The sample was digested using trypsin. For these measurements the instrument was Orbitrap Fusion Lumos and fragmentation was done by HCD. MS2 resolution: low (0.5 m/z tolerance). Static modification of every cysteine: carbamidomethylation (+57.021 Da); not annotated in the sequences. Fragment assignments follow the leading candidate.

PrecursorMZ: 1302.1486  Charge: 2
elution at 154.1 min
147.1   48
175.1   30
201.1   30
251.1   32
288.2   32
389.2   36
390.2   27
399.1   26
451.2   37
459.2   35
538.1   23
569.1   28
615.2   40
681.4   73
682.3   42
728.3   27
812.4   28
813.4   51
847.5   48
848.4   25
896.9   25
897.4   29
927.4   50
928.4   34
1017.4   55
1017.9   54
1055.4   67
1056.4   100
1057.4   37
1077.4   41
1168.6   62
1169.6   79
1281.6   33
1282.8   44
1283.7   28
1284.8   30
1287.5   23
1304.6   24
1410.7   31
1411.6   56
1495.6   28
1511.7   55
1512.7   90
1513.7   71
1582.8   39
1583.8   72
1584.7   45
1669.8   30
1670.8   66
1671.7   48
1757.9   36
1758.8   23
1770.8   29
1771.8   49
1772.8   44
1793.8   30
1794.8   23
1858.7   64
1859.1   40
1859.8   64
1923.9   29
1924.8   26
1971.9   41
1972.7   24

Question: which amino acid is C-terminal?
R, arginine.

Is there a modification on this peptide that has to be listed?
Yes. Modification list: oxidation on M19.

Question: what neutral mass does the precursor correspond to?
2602.283 Da, which is the difference m/z − 1.00728 multiplied by 2.

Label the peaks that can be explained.
ion	m/z
y1	175.1
b2	201.1
y2 or b3	288.2
y3	389.2
b4-H2O	399.1
b6-H2O	615.2
b7-H2O	728.3
y6	812.4
y7	927.4
y7 13C	928.4
y8	1055.4
y9	1168.6
y10	1281.6
b13-H2O	1304.6
y11	1410.7
y12	1511.7
y13	1582.8
y14	1669.8
y15	1770.8

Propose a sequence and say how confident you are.
* TVSESELSTSATELLQDYM(ox)LTLR (secure)

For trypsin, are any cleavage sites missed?
Missed sites: 0.